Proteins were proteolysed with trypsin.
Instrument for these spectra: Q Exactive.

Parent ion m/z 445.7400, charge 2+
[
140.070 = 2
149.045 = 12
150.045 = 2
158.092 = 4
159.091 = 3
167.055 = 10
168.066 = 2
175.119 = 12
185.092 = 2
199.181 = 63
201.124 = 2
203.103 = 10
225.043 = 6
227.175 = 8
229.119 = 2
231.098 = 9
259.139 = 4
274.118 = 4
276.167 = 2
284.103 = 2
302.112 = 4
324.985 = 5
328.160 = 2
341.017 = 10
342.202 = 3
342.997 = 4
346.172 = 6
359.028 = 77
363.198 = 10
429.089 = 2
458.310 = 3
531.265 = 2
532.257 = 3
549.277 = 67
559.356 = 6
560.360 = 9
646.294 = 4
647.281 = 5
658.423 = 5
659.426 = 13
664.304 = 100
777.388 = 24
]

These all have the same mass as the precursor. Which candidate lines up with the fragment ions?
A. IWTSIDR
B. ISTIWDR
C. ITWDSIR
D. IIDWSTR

Answer: D (IIDWSTR). A count of matched b and y ions gives 2 for A, 3 for B, 2 for C and 8 for D.

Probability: 0.99
Assigned peaks:
175.119: y1
276.167: y2
363.198: y3
549.277: y4
664.304: y5
777.388: y6
227.175: b2
342.202: b3
158.092: y1-NH3
259.139: y2-NH3
346.172: y3-NH3
531.265: y4-H2O
646.294: y5-H2O
647.281: y5-NH3
199.181: a2
201.124: int. ID-CO
229.119: int. ID
274.118: int. WS
302.112: int. DW
159.091: imm(W)